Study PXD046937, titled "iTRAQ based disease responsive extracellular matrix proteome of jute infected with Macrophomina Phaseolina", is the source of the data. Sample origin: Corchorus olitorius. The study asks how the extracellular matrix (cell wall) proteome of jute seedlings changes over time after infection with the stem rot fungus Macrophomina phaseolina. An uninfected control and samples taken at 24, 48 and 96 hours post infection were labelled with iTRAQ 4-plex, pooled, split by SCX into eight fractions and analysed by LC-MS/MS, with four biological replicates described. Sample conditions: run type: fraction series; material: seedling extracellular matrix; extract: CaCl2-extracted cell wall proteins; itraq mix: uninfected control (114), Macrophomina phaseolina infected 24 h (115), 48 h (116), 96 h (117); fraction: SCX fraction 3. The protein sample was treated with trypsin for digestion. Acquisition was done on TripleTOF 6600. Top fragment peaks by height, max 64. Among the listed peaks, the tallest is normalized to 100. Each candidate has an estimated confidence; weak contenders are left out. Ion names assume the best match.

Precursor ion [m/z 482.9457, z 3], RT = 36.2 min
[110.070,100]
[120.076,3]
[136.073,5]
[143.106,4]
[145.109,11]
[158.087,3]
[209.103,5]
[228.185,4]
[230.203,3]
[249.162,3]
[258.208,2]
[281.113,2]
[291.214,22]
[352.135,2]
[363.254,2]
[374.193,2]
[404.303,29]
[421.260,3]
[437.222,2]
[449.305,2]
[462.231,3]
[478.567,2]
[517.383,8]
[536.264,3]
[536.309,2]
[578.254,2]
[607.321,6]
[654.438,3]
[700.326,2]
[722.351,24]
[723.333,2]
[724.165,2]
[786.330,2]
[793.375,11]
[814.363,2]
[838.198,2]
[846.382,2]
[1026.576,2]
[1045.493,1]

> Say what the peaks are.
y1 (291.214); y2 (404.303); y3 (517.383); y4 (654.438); y8 (1026.576); b2 (421.260); b4 (607.321); b5 (722.351); b6 (793.375); AH internal (209.103); imm H (110.070); imm Y (136.073); cleaved tag (145.109)

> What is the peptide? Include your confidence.
(itraq4)-LYDADAHLLK(itraq4)
Match probability: 99%

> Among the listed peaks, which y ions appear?
y1, y2, y3, y4 and y8.

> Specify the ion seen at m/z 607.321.
The peak at m/z 607.321 is b4: the first 4 residues (LYDA), charge 1+.

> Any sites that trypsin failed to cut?
It has none.